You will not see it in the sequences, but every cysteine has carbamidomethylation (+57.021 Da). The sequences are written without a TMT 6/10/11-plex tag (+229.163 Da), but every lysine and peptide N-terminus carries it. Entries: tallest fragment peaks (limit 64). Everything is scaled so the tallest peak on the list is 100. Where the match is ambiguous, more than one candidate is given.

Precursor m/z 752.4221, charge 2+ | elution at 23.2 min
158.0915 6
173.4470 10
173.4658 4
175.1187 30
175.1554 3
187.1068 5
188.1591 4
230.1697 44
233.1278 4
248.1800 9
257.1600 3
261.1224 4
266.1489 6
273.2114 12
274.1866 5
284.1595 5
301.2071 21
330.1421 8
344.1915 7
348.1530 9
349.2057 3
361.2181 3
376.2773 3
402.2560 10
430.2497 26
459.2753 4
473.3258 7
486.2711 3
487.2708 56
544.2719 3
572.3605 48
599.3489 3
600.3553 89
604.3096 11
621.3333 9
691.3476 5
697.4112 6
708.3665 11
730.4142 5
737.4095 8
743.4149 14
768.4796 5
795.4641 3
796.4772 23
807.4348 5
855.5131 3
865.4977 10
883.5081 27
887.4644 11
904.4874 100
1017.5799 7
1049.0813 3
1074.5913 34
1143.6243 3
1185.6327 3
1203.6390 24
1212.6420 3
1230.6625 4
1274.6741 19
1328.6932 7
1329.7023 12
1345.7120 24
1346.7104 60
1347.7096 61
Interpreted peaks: 175.12 [y1+ +R] | 274.19 [y2+ +V] | 361.22 [y3+ +S] | 621.33 [y5+ +PY] | 708.37 [y6+ +S] | 807.43 [y7+ +V] | 904.49 [y8+ +P] | 1017.58 [y9+ +I] | 1074.59 [y10+ +G] | 1203.64 [y11+ +E] | 301.21 [b1+ +A] | 430.25 [b2+ +E] | 487.27 [b3+ +G] | 600.36 [b4+ +I] | 697.41 [b5+ +P] | 796.48 [b6+ +V] | 883.51 [b7+ +S] | 1143.62 [b9+ +PY] | 1230.66 [b10+ +S] | 158.09 [y1-NH3+] | 257.16 [y2-NH3+] | 344.19 [y3-NH3+] | 604.31 [y5-NH3+] | 887.46 [y8-NH3+] | 1185.63 [y11-H2O+] | 865.50 [b7-H2O+] | 1212.64 [b10-H2O+] | 273.21 [a1+] | 402.26 [a2+] | 459.28 [a3+] | 572.36 [a4+] | 768.48 [a6+] | 855.51 [a7+] | 743.41 [parent-H2O++] | 187.11 [internal VS] | 233.13 [internal PY-CO] | 261.12 [internal PY] | 266.15 [internal PVS-H2O] | 284.16 [internal PVS] | 330.14 [internal SPY-H2O] | 348.15 [internal SPY] | 544.27 [internal PVSPY] | 230.17 [intact tag]
Peptide: AEGIPVSPYSVR [confident]
Chemical formula: C65[13C]4H111N16[15N]O20
Precursor mass error: +0.0 ppm
Measured neutral mass: 1502.830 Da

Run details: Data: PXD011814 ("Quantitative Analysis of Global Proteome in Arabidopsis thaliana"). Taxonomy: Arabidopsis thaliana. Conditions of this sample: material: seedling. Digestion protease: trypsin. Instrument and fragmentation method: Q Exactive, HCD.